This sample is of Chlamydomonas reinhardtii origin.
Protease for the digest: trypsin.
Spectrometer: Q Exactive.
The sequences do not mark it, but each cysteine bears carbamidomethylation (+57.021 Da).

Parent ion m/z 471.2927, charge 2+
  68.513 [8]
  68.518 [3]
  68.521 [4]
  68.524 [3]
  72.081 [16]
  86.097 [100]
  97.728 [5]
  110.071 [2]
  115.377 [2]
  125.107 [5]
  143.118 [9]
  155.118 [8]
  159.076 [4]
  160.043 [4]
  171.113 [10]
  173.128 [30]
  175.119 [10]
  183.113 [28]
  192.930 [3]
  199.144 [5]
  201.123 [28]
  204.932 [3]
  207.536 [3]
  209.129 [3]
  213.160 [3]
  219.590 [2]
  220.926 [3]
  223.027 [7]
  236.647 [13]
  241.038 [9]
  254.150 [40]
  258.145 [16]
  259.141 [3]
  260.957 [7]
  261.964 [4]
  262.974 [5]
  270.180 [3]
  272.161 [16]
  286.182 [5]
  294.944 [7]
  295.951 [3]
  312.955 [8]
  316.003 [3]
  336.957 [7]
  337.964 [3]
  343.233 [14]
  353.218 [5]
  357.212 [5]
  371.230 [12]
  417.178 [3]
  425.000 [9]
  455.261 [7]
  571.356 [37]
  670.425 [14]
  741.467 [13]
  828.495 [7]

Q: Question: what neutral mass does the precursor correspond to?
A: 940.571 Da, found by subtracting 1.00728 from the m/z and multiplying the difference by 2.

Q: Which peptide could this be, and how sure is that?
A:
- LSAVVPVTR - almost certain

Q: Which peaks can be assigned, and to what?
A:
m/z 72.081: immonium V
m/z 86.097: immonium L/I
m/z 143.118: internal AV-CO
m/z 159.076: internal SA
m/z 171.113: internal AV
m/z 173.128: a2
m/z 175.119: y1
m/z 183.113: b2-H2O
m/z 199.144: internal VV
m/z 201.123: b2
m/z 236.647: y4++
m/z 254.150: b3-H2O
m/z 258.145: internal SAV
m/z 259.141: y2-NH3
m/z 270.180: internal AVV
m/z 272.161: b3
m/z 286.182: y5++
m/z 343.233: a4
m/z 353.218: b4-H2O
m/z 357.212: internal SAVV
m/z 371.230: b4
m/z 455.261: y4-NH3
m/z 571.356: y5
m/z 670.425: y6
m/z 741.467: y7
m/z 828.495: y8

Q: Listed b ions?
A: b2, b3 and b4.

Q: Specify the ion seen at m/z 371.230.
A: What appears at m/z 371.230 is b4, namely the first 4 residues (LSAV), charge 1+.

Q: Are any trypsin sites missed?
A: No, none.

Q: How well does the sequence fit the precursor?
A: Calc. m/z 471.2926, error +0.3 ppm.